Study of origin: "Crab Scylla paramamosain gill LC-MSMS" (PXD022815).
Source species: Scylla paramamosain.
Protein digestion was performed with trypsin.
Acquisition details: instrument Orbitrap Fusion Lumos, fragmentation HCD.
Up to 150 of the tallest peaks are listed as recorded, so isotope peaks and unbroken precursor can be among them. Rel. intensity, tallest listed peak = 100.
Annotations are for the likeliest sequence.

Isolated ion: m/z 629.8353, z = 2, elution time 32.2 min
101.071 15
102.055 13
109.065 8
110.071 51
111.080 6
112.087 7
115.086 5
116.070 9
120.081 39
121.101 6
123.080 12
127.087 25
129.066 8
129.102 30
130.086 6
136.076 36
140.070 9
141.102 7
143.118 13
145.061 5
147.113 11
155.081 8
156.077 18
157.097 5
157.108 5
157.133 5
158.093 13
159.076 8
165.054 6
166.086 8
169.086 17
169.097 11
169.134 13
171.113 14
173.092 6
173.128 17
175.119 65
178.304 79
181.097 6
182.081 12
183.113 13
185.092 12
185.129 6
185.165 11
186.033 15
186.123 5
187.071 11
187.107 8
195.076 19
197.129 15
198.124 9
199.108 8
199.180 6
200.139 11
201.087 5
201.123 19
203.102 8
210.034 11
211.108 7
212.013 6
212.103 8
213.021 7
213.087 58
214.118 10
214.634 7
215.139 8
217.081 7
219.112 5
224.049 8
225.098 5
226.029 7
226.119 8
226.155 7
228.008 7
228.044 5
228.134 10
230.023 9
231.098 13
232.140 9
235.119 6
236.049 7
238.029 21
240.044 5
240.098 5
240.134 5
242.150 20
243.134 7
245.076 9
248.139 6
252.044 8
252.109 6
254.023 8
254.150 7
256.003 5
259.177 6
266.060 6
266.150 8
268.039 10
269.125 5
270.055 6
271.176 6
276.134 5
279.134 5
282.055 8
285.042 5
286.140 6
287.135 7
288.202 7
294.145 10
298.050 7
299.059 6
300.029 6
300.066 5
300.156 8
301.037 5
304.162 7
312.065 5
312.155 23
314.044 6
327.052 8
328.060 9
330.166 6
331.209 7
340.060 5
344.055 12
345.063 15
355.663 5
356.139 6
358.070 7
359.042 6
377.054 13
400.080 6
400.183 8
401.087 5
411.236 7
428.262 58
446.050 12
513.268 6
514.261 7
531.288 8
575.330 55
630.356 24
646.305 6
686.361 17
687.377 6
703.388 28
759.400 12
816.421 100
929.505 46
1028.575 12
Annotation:
102.06: a1
112.09: immonium R-NH3
157.11: y1-H2O
158.09: y1-NH3
175.12: y1
203.10: a2
213.09: b2-H2O
231.10: b2
286.14: internal GEV
287.14: y2-NH3
300.16: internal IGE
304.16: y2
312.16: b3-H2O
330.17: b3
400.18: internal GEVN
514.26: y4-NH3
531.29: y4
759.40: y6
816.42: y7
929.51: y8
1028.58: y9
Likeliest peptide: ETVIGEVNIER (confidence 99%)
Elemental formula: C53H91N15O20
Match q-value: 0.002
Protein: TROVE domain-containing protein (O3P69_015974, A0AAW0T9C8)
Protein positions: 502-512
Organism: Scylla paramamosain
Neutral mass: 1257.656 Da